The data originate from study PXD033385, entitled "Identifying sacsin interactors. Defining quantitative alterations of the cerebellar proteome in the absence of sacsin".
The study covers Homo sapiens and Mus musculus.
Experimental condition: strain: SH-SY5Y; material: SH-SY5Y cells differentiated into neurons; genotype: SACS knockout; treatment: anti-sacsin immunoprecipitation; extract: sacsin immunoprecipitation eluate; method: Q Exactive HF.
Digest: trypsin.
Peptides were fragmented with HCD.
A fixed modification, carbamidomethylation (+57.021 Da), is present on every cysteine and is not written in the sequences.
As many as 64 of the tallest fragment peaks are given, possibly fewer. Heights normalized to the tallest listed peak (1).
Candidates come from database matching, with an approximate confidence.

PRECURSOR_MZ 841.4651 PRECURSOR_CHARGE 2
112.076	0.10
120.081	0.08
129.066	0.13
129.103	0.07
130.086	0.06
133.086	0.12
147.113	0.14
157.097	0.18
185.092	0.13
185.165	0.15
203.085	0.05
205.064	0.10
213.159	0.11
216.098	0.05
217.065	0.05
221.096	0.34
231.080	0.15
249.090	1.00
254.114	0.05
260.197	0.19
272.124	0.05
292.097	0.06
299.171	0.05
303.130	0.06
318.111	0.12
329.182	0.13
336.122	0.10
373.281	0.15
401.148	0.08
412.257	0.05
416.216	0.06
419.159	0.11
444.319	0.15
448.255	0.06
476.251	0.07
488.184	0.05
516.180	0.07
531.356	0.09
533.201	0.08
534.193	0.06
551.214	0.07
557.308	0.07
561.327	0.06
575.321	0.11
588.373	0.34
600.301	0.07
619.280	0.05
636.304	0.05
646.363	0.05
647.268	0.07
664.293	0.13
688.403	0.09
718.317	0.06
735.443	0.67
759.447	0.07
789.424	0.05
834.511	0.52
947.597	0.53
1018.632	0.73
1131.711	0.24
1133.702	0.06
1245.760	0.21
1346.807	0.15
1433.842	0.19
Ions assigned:
| m/z | ion |
|---|---|
| 120.081 | Imm-F |
| 129.103 | y1-H2O |
| 130.086 | y1-NH3 |
| 147.113 | y1 |
| 185.092 | b2-CH4SO |
| 185.165 | internal-LV-CO |
| 213.159 | internal-LV |
| 216.098 | internal-TN |
| 221.096 | a2 |
| 231.080 | b2-H2O |
| 249.090 | b2 |
| 260.197 | y2 |
| 272.124 | b3-CH4SO |
| 299.171 | internal-NLA |
| 303.130 | internal-STN |
| 318.111 | b3-H2O |
| 329.182 | internal-TNL |
| 336.122 | b3 |
| 373.281 | y3 |
| 412.257 | internal-NLAL |
| 416.216 | internal-STNL |
| 419.159 | b4-H2O |
| 444.319 | y4 |
| 531.356 | y5 |
| 533.201 | b5-H2O |
| 534.193 | b5-NH3 |
| 551.214 | b5 |
| 588.373 | y6 |
| 600.301 | b6-CH4SO |
| 636.304 | a6 |
| 647.268 | b6-NH3 |
| 664.293 | b6 |
| 735.443 | y7 |
| 834.511 | y8 |
| 947.597 | y9 |
| 1018.632 | y10 |
| 1131.711 | y11 |
| 1245.760 | y12 |
| 1346.807 | y13 |
| 1433.842 | y14 |
Possible identities:
1. M[Oxidation]TSTNLALVFGSALLK: very strong, 99%
PTMs: oxidation on M1; Precursor error: +2.1 ppm; Explained intensity: 81%; Bond coverage: 14 of 15; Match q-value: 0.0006; Protein's organism: Homo sapiens; Observed mass: 1680.916 Da; Order not shown by the fragments: M1-T2